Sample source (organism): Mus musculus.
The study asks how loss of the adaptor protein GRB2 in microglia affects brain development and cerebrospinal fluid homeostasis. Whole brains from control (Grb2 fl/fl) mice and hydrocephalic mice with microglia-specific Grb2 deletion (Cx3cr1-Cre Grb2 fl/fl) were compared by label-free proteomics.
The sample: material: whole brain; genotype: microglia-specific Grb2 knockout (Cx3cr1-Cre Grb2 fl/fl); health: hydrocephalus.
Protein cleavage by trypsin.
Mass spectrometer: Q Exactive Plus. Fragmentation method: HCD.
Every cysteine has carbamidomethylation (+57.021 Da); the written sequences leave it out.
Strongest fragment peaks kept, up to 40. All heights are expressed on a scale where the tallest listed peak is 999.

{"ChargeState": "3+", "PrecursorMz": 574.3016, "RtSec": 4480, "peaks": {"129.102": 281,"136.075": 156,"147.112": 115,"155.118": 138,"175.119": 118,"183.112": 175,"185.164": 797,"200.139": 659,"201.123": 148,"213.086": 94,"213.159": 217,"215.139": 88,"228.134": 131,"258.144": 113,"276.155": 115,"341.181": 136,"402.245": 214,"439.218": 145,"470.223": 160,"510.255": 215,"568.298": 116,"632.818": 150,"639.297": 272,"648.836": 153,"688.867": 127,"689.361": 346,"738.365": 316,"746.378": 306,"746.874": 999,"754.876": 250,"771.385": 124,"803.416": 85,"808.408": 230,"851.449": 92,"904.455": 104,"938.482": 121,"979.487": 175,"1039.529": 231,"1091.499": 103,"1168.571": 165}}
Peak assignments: 129.102 y1-H2O | 136.075 imm. Y | 147.112 y1 | 183.112 internal-SL-H2O | 185.164 a2 | 201.123 internal-SL | 213.086 internal-PD | 213.159 b2 | 258.144 y2-H2O | 276.155 y2 | 341.181 internal-PDK | 439.218 y3 | 470.223 internal-PDKE | 510.255 y4 | 568.298 precursor-H2O 3+ | 639.297 y5 | 648.836 y11 2+ | 738.365 y6 | 754.876 y13 2+ | 851.449 y7 | 938.482 y8 | 1039.529 y9 | 1168.571 y10
Proposed sequence: VLPDKETSLVEAYEK, 90%
Calculated mass: 1719.8931 Da
Explained intensity: 53%
Bond coverage: 12 of 14
Taxon: Mus musculus
Precursor neutral mass: 1719.883 Da
Termini: one end was not made by the enzyme
Order not shown by the fragments: V1-L2, P3-D4